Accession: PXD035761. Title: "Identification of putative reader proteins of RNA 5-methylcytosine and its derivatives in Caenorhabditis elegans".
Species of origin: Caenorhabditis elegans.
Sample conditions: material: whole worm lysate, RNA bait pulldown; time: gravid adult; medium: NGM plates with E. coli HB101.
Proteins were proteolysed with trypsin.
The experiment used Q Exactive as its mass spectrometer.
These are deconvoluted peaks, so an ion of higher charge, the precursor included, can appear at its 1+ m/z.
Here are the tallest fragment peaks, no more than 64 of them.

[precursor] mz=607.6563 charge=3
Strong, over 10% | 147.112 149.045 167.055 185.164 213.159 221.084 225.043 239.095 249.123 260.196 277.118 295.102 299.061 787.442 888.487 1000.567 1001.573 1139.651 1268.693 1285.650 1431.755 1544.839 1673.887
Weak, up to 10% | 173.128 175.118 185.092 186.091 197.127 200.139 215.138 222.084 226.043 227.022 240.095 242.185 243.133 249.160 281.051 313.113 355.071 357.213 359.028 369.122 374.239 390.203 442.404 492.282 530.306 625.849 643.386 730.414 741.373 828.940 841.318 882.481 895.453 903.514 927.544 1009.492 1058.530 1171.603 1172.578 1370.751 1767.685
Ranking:
1. FELYEGRPVNIENIK (99%)
Molecular formula: C83H129N21O25 | Theoretical neutral mass: 1819.9468 Da | Precursor error: +0.1 ppm | Matched intensity: 36% | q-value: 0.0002 | Source protein: Eukaryotic translation initiation factor 3 subunit B (eif-3.B, Q9XWI6) | Residues: 346-360 | Organism: Caenorhabditis elegans | Precursor neutral mass: 1819.947 Da | Order taken from the database: G6-V9, N10-E12
Annotated peaks:
y1	147.11
y2	260.20
y3	374.24
y6	730.41
y10	1139.65
y11	1268.69
y12	1431.76
y13	1544.84
y14	1673.89
b2	277.12
b3	390.20
y2-H2O	242.19
y3-NH3	357.21
y11-H2O++	625.85
y14-NH3++	828.94
a2	249.12